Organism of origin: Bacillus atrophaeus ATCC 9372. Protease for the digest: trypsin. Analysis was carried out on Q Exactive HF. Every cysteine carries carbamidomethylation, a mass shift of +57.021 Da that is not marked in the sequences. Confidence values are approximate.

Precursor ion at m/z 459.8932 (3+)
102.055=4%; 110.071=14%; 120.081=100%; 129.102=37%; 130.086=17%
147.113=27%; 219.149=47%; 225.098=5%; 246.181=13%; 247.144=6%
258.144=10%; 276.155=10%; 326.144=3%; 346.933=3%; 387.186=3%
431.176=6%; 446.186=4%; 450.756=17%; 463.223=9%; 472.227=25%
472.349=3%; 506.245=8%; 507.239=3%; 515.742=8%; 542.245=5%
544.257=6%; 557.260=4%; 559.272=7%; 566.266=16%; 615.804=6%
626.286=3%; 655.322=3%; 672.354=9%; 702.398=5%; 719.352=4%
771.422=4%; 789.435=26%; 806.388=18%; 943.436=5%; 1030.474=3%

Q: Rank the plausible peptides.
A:
- FVTSHSNVTEEK 99%

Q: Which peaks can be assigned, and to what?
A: [(120.08, "F immonium"), (219.15, "a2"), (129.10, "y1-18"), (147.11, "y1"), (472.23, "y8(2+)"), (806.39, "y7"), (130.09, "y1-17"), (566.27, "y10(2+)"), (110.07, "H immonium"), (258.14, "y2-18"), (276.16, "y2"), (463.22, "y8-18(2+)"), (515.74, "y9(2+)"), (506.25, "y4"), (615.80, "y11(2+)"), (247.14, "b2"), (225.10, "SH internal"), (102.06, "E immonium"), (719.35, "y6"), (557.26, "y10-18(2+)"), (387.19, "b7(2+)"), (326.14, "TSH internal"), (1030.47, "y9")]
Probable second peptide in the scan: KSDDIIVK (2+, m/z 459.27): y2 246.18, b4 446.19, y4 472.35, b5 559.27, b6 672.35, y6 702.40, b7 771.42, y7 789.44